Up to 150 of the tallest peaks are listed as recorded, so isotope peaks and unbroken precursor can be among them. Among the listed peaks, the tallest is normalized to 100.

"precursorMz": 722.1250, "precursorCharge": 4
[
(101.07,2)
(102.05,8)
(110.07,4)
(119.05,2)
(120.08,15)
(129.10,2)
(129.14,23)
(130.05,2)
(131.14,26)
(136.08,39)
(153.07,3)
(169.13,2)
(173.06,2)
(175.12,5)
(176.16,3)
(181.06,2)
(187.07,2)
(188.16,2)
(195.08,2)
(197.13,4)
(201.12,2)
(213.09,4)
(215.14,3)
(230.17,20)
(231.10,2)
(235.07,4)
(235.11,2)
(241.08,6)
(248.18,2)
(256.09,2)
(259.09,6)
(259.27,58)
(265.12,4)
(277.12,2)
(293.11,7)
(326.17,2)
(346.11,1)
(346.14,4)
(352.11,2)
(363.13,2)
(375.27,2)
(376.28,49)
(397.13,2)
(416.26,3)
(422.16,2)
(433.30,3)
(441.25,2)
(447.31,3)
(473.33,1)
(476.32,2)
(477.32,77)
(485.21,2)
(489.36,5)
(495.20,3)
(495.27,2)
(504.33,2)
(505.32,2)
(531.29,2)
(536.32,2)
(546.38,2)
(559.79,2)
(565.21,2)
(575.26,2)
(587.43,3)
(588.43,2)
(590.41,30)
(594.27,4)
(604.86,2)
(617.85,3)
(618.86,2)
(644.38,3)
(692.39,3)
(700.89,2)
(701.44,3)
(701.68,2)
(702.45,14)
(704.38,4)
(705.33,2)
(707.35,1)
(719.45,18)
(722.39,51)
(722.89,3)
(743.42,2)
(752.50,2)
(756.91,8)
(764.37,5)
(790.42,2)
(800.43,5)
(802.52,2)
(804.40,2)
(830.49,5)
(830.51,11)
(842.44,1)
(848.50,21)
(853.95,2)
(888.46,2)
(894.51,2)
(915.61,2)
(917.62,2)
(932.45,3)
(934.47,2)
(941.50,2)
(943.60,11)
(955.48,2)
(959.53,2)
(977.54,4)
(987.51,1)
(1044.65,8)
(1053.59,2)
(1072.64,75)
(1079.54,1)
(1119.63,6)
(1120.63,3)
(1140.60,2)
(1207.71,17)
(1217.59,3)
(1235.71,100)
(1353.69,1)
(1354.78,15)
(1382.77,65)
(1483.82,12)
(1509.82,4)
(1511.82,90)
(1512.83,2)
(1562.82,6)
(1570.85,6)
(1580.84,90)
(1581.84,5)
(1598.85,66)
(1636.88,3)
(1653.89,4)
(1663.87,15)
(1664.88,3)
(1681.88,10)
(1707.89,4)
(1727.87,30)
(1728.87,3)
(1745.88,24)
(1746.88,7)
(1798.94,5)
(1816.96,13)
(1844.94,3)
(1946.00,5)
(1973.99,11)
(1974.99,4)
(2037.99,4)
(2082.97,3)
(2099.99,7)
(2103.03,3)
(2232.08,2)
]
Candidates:
* (+229.16)-K(+229.16)NELEYFESM(+15.99)YEEEITK(+229.16) (confidence 0.99)
Molecular formula: C121[13C]12H204N23[15N]3O42S
Theoretical neutral mass: 2884.4661 Da
Precursor error: +1.7 ppm
Explained intensity: 73%
Bonds covered: 15 of 16
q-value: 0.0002
Organism: Bacillus subtilis
Neutral mass: 2884.471 Da
Stretches of unproven order: N2-E3
Fragment assignments: y1 = 376.28, y2 = 477.32, y3 = 590.41, y4 = 719.45, y5 = 848.50, y6 = 977.54, y7 = 1140.60, b1 = 587.43, b3 = 830.51, b4 = 943.60, b5 = 1072.64, b6 = 1235.71, b7 = 1382.77, b8 = 1511.82, b9 = 1598.85, b10 = 1745.88, b12 = 2037.99, y4-H2O = 701.44, y6-H2O = 959.53, b9-H2O = 1580.84, b10-CH4SO = 1681.88, b10-H2O = 1727.87, b11-CH4SO = 1844.94, b12-CH4SO = 1973.99, b13-CH4SO = 2103.03, b14-CH4SO = 2232.08, a3 = 802.52, a4 = 915.61, a5 = 1044.65, a6 = 1207.71, a7 = 1354.78, a8 = 1483.82, a9 = 1570.85, internal IT-H2O = 197.13, internal IT = 215.14, internal EE-CO = 231.10, internal SM(+15.99) = 235.07, internal EE-H2O = 241.08, internal EE = 259.09, internal EY-CO = 265.12, internal FE = 277.12, internal EY = 293.11, internal YEE = 422.16, Imm-E = 102.05, Imm-F = 120.08, Imm-Y = 136.08, cleaved tag = 230.17, reporter ion = 129.14, reporter ion = 131.14, b1 M+1 = 588.43, b8 M+1 = 1512.83, b9-H2O M+1 = 1581.84, b10-H2O M+1 = 1728.87, b10 M+1 = 1746.88, b12-CH4SO M+1 = 1974.99

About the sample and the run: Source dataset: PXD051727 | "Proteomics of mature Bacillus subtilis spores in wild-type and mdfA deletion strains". The sample analysed here came from Bacillus subtilis PY79. Sample details: strain: PY79; material: mature spores; extract: high pH reversed-phase peptide fraction; fraction: 2. The digest was prepared with trypsin. Measurements were performed with Orbitrap Fusion as the instrument.